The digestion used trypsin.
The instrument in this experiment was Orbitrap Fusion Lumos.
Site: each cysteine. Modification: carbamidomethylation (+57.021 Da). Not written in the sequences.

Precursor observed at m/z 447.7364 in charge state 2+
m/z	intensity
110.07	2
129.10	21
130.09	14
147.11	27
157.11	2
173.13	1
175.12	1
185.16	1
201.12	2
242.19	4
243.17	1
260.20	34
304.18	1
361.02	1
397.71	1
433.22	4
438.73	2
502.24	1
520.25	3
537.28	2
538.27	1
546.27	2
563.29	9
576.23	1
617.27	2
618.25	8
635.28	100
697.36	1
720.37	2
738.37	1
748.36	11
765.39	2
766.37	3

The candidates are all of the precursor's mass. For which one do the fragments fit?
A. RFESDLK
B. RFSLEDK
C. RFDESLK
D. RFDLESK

Chosen: A (RFESDLK).

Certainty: almost certain, 99%
Marked peaks: 147.11 y1, 260.20 y2, 738.37 y6, 304.18 b2, 433.22 b3, 520.25 b4, 635.28 b5, 748.36 b6, 129.10 y1-18, 130.09 y1-17, 242.19 y2-18, 243.17 y2-17, 502.24 b4-18, 617.27 b5-18, 618.25 b5-17, 720.37 a6, 438.73 p-18^2+